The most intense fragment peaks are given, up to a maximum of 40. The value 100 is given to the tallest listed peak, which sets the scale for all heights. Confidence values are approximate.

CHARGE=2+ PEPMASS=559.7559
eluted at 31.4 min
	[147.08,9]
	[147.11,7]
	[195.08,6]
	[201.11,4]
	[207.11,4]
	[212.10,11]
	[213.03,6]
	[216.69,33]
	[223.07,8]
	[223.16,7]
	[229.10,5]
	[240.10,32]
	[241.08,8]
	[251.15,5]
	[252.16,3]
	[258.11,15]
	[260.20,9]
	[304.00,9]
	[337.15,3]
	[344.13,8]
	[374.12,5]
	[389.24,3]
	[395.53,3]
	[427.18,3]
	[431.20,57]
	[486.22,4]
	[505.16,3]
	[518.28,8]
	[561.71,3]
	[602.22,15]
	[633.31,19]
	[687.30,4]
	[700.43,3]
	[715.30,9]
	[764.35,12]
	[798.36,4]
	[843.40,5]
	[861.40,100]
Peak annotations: 147.11: y1, 201.11: internal-PM-CO, 229.10: internal-PM, 240.10: b2-H2O, 241.08: b2-NH3, 258.11: b2, 260.20: y2, 337.15: b3-H2O, 344.13: internal-PMD, 374.12: internal-DEE, 389.24: y3, 431.20: y7++, 486.22: y8-H2O++, 505.16: internal-MDEE, 518.28: y4, 602.22: internal-PMDEE, 633.31: y5, 715.30: internal-PMDEEL, 764.35: y6, 843.40: y7-H2O, 861.40: y7
First choice: EQPMDEELK
Certainty: secure
PTMs: none
Chemical formula: C46H75N11O19S
Monoisotopic mass: 1117.4961 Da
Error: +1.0 ppm
Share of listed intensity explained: 73%
Bond coverage: 7 of 8
Protein: Sodium/potassium-transporting ATPase subunit alpha (atp1a3a, Q6P271)
Location: 527-535
Species: Danio rerio
Order not fixed by the main ion series: E1-Q2

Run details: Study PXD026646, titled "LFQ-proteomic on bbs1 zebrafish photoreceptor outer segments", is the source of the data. Species of origin: Danio rerio. Outer segments isolated from dissected retinae, sucrose gradient enrichment, iST kit digestion (trypsin), iRT spike-in; nanoLC C18 (M-Class) on Q Exactive HF-X, DDA top20 HCD, label-free quantification. Conditions of this sample: material: photoreceptor outer segments (retina); genotype: wild type sibling; time: adult, 5 months; extract: sucrose gradient enriched outer segments. Protein digestion was performed with trypsin. Method used for fragmentation: HCD.